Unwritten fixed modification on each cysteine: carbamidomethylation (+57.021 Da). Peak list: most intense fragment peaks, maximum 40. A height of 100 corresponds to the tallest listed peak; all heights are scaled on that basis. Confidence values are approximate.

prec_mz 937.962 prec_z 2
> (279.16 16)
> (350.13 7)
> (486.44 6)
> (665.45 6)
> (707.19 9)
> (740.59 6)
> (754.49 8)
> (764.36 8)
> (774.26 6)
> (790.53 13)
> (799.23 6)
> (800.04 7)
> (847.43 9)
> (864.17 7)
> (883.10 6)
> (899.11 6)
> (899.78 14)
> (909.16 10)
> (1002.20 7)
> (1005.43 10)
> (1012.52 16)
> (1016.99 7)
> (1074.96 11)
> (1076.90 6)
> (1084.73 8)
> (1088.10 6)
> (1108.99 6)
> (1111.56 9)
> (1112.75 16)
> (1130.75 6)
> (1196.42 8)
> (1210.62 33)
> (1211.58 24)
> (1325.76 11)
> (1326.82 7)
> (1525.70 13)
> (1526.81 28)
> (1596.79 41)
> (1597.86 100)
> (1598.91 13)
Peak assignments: y2 = 279.16, y3 = 350.13, y6 = 665.45, b8 = 1012.52, b9 = 1111.56, b10 = 1210.62, b11 = 1325.76, b13 = 1525.70, b14 = 1596.79, b15++ = 847.43, a6 = 754.49, y12++ or b12++ = 707.19, y7 or b6-H2O = 764.36, b10 13C = 1211.58, b11 13C = 1326.82
Suggested sequence: DLFSRYTEVVDSLAPY - 99%
Modified residues: none; Elemental formula: C86H127N19O28; Monoisotopic mass: 1873.9098 Da; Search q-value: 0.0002; Measured neutral mass: 1873.909 Da

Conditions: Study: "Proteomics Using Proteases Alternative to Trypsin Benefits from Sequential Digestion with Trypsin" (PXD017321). The origin of the sample is Schizosaccharomyces pombe OY26. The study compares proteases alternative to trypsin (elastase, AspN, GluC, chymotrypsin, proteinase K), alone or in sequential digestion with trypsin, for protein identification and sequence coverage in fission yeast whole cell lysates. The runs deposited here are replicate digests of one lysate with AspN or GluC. Sample conditions: strain: oy26; material: whole cell lysate; extract: in-gel digest with AspN. Proteolysis was carried out with Asp-N. Note that the data were acquired on LTQ Orbitrap Elite with CID fragmentation. Fragments were measured at unit resolution, so match them within 0.5 m/z.